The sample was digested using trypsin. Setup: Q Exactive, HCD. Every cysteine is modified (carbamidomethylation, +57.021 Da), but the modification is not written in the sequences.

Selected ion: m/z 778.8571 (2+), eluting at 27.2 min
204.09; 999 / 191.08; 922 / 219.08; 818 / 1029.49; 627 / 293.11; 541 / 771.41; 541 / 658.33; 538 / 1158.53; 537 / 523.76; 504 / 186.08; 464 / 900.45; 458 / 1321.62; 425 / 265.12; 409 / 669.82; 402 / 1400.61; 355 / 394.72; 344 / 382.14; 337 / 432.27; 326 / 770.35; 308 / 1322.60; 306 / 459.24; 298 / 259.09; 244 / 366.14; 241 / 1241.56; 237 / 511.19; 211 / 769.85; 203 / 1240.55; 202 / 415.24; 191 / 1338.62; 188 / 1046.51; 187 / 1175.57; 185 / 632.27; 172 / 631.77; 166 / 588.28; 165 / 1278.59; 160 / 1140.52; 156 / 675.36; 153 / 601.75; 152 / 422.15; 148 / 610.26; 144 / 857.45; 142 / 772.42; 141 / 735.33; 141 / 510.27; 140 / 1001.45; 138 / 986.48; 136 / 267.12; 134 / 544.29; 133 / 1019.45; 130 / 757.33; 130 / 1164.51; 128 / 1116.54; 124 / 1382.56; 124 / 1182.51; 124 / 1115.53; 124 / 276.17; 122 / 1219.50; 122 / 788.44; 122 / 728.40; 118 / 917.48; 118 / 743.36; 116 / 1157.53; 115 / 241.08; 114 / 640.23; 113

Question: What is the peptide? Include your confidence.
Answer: SMYEEEINETRR [0.99]

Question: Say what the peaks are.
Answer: a2 191.08; b2 219.08; int. EE-H2O 241.08; int. EE 259.09; int. YE-CO 265.12; int. YE 293.11; b3 382.14; y6++ 394.72; y3-NH3 415.24; int. YEE 422.15; y3 432.27; y7++ 459.24; b4 511.19; y8++ 523.76; y4-NH3 544.29; y9++ 588.28; b5 640.23; y5-NH3 658.33; y10++ 669.82; y5 675.36; y11++ 735.33; precursor-H2O++ 769.85; precursor-H2O++ isotope 770.35; y6-NH3 771.41; y6 788.44; y7-NH3 900.45; y7 917.48; y8-NH3 1029.49; y8 1046.51; y9-NH3 1158.53; y9 1175.57; y10 1338.62

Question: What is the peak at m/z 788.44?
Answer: mz=788.44; ion=y6; description=the last 6 residues (INETRR), charge 1+

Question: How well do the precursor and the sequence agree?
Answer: Error in ppm: +3.8 (calculated m/z 778.8541).

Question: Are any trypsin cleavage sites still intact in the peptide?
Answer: 1 skipped, after R11.

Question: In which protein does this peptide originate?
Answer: Lamin-B1 (LMNB1, P20700), residues 210 to 221.